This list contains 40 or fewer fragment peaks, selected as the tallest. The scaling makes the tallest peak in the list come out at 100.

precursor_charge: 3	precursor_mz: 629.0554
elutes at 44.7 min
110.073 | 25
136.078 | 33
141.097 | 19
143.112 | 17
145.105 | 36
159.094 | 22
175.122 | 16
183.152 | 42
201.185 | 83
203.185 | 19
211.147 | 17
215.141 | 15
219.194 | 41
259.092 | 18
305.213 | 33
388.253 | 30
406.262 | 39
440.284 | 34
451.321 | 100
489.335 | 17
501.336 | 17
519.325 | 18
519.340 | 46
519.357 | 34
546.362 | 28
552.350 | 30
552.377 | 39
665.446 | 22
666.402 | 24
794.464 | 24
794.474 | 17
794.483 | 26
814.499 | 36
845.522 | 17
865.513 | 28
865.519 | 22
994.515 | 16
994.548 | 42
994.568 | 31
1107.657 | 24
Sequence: [iTRAQ8plex]-TIFQAELLLTK[iTRAQ8plex]
Assignment confidence: 99%
PTMs: an iTRAQ 8-plex tag on the N-terminus and an iTRAQ 8-plex tag on K11; Formula: C74[13C]14H149N19[15N]2O23; Share of listed intensity explained: 35%; Bonds covered: 9 of 10; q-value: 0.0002; Observed mass: 1884.144 Da; Residues the ladder does not order: L9-T10
Annotation: 451.32 (y1) | 519.34 (b2) | 994.55 (b6) | 406.26 (b1) | 305.21 (cleaved tag) | 865.51 (b5) | 546.36 (y7^2) | 1107.66 (b7) | 666.40 (b3) | 665.45 (y3) | 794.47 (b4) | 501.34 (b2-H2O)

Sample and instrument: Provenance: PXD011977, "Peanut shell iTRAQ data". The sample comes from Arachis hypogaea. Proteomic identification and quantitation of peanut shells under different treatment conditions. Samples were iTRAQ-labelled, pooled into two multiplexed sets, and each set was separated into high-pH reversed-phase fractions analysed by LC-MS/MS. Experimental condition: run type: fraction series; material: shell; extract: high-pH reversed-phase peptide fraction; itraq channels: mixed treatment conditions. The digesting enzyme was trypsin. Data were collected on TripleTOF 5600.